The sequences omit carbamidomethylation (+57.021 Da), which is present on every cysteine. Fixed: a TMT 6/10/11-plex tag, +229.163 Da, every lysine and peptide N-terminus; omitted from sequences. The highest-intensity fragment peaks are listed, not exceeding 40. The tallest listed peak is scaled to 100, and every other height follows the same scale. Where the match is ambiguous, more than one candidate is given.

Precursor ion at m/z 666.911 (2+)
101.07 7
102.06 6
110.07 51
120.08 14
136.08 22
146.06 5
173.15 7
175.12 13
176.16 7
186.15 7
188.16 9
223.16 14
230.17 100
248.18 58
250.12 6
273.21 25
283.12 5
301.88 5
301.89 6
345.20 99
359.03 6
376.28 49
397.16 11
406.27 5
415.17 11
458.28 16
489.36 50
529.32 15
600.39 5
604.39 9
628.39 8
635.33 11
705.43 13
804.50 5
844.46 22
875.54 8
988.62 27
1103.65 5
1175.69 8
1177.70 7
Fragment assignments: y1 at 376.28; y2 at 489.36; y3 at 604.39; y4 at 705.43; y5 at 804.50; y6 at 875.54; y7 at 988.62; b1 at 345.20; b2 at 458.28; b3 at 529.32; b4 at 628.39; b6 at 844.46; a4 at 600.39; tag ion at 230.17
ID: N[+0.9840]LAVTDIK
Est. probability: 99%
Competing matches: none found
Modifications: deamidation on N1; Share of listed intensity explained: 56%; Cleavages seen: 7 of 7; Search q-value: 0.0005; Precursor neutral mass: 1331.807 Da

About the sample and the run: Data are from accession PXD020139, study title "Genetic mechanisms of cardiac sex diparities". Taxon: Mus musculus. Sample conditions: material: heart; mixed conditions: sexes and strains or genotypes in one TMT set; fraction: 3. Peptides were generated by digestion with trypsin. The peptide ions were fragmented by HCD; the mass spectrometer was Q Exactive HF.